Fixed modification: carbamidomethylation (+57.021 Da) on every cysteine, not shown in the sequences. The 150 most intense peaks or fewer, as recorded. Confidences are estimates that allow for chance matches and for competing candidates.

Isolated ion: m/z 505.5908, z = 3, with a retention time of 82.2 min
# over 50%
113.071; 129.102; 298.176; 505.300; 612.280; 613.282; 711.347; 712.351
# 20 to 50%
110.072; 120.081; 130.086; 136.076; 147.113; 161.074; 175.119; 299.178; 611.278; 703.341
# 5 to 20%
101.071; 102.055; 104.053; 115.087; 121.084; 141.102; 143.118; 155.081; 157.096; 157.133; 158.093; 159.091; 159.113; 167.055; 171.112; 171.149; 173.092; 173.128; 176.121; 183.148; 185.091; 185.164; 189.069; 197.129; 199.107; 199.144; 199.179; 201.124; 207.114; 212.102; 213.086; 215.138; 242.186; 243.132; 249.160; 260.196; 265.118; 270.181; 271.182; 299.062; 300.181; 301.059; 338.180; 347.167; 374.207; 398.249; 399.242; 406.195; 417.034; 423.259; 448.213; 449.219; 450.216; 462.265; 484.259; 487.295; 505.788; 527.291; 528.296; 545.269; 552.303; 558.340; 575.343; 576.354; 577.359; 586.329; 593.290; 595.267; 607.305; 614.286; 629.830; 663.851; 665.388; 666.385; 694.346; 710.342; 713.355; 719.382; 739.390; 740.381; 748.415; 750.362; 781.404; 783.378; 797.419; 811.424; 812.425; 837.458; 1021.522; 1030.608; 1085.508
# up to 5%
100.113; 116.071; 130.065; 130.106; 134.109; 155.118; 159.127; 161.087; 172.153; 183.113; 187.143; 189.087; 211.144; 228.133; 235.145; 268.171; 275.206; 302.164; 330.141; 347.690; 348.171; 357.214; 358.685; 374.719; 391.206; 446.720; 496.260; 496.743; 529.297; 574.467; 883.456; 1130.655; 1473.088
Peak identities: 102.055 Imm-E, 104.053 Imm-M, 129.102 y1-H2O, 130.086 y1-NH3, 130.106 y1-H2O 13C, 136.076 Imm-Y, 147.113 y1, 161.074 a2, 189.069 b2, 207.114 b4-NH3 2+, 242.186 y2-H2O, 260.196 y2, 423.259 y3, 484.259 p-CH4SO 3+, 545.269 b5, 552.303 y4, 607.305 y10 2+, 663.851 y11 2+, 665.388 y5, 703.341 b7, 883.456 y7, 1021.522 y9-CH4SO, 1085.508 y9
Suggested sequence: GMLKDSAM[Oxidation]LEYLK
How sure: 0.99
PTMs: oxidation on M8; Chemical formula: C66H111N15O21S2; Calculated monoisotopic mass: 1513.7520 Da; Precursor error: -1.0 ppm; Bonds covered: 11 of 12; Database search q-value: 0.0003; Observed mass: 1513.751 Da; Stretches of unproven order: G1-M2

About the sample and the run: Material from Mus musculus was analysed. Conditions of this sample: genotype: wild type; material: kidney; extract: integral membrane fraction (carbonate-extracted); time: adult. Peptides were generated by digestion with trypsin.